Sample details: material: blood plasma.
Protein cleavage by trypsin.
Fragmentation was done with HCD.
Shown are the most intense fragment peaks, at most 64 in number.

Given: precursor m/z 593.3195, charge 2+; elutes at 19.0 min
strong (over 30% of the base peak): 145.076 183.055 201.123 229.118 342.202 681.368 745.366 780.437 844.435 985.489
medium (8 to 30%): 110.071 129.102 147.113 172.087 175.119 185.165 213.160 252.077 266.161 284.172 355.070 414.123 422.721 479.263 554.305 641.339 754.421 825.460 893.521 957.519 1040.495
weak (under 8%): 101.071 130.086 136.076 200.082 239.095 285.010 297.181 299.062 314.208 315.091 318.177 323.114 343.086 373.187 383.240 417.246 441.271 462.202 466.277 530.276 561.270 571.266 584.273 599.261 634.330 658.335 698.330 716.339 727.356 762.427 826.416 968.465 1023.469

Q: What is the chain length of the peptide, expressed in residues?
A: Length: 10 residues.

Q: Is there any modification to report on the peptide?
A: Yes (oxidation on M7).

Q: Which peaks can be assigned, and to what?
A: 147.11: y1 +K; 284.17: y2 +H; 383.24: y3 +V; 530.28: y4 +M[+15.9949]; 658.34: y5 +Q; 745.37: y6 +S; 373.19: y6(2+); 844.44: y7 +V; 422.72: y7(2+); 957.52: y8 +I; 479.26: y8(2+); 229.12: b2 +DL; 342.20: b3 +I; 441.27: b4 +V; 129.10: y1-H2O; 130.09: y1-NH3; 266.16: y2-H2O; 466.28: y4-CH4SO; 681.37: y6-CH4SO; 727.36: y6-H2O; 780.44: y7-CH4SO; 826.42: y7-H2O; 893.52: y8-CH4SO; 201.12: a2; 314.21: a3; 185.17: IV-CO internal; 213.16: IV internal; 462.20: VSQM[+15.9949] internal; 101.07: Imm-Q; 110.07: Imm-H

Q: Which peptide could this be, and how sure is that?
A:
1. DLIVSQM[+15.9949]VHK, very strong, 99%

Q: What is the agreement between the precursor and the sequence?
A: The theoretical value, m/z 593.3184, yields a relative error of +1.8 ppm.